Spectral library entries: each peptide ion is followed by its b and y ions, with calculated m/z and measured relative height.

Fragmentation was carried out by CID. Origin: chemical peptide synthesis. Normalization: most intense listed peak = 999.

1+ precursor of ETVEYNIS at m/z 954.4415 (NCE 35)
496.240;44 (y4)
622.272;55 (b5)
625.283;44 (y5)
724.351;11 (y6)
736.315;144 (b6)
849.399;999 (b7)

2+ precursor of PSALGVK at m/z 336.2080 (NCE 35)
147.113;190 (y1)
185.092;200 (b2)
246.181;20 (y2)
256.129;70 (b3)
303.203;110 (y3)
369.213;50 (b4)
416.287;100 (y4)
426.235;80 (b5)
487.324;639 (y5)
525.303;120 (b6)
574.356;999 (y6)

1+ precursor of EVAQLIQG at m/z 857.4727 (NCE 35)
317.182;10 (y3)
428.214;40 (b4)
430.266;20 (y4)
541.298;310 (b5)
558.325;80 (y5)
629.362;90 (y6)
654.382;999 (b6)
782.441;579 (b7)

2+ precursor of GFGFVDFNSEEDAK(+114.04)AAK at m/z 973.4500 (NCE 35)
289.187;80 (y3)
409.187;90 (b4)
488.241;30 (y8²⁺)
508.255;130 (b5)
531.325;150 (y4)
531.757;40 (y9²⁺)
588.778;30 (y10²⁺)
602.362;260 (y5)
623.282;110 (b6)
662.312;30 (y11²⁺)
717.389;220 (y6)
719.826;100 (y12²⁺)
769.360;200 (y13²⁺)
770.351;180 (b7)
829.360;30 (b14²⁺)
842.894;120 (y14²⁺)
846.432;300 (y7)
864.879;10 (b15²⁺)
871.405;410 (y15²⁺)
884.394;100 (b8)
900.397;50 (b16²⁺)
944.939;50 (y16²⁺)
975.474;20 (y8)
1062.506;669 (y9)
1100.468;40 (b10)
1176.549;799 (y10)
1229.511;40 (b11)
1323.618;599 (y11)
1344.538;140 (b12)
1415.575;50 (b13)
1438.645;999 (y12)
1537.713;290 (y13)
1657.713;220 (b14)
1684.781;10 (y14)
1728.750;100 (b15)
1741.803;10 (y15)
1799.787;80 (b16)

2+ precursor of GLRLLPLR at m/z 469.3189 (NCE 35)
171.113;111 (b2)
175.119;870 (y1)
277.195;55 (b5²⁺)
288.203;389 (y2)
325.721;278 (b6²⁺)
327.214;296 (b3)
382.263;74 (b7²⁺)
384.266;444 (y6²⁺)
385.256;684 (y3)
440.298;278 (b4)
498.340;389 (y4)
553.382;796 (b5)
611.424;684 (y5)
650.435;111 (b6)
763.519;999 (b7)
767.525;19 (y6)

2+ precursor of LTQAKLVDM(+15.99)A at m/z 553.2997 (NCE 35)
215.139;170 (b2)
237.090;90 (y2)
328.211;30 (b6²⁺)
343.198;70 (b3)
346.686;10 (y6²⁺)
352.117;599 (y3)
414.235;210 (b4)
435.258;40 (b8²⁺)
446.234;569 (y8²⁺)
451.186;140 (y4)
496.758;190 (y9²⁺)
508.776;639 (b9²⁺)
542.330;70 (b5)
564.270;110 (y5)
655.414;160 (b6)
692.365;290 (y6)
754.482;999 (b7)
763.402;480 (y7)
869.509;180 (b8)
891.460;589 (y8)
992.508;30 (y9)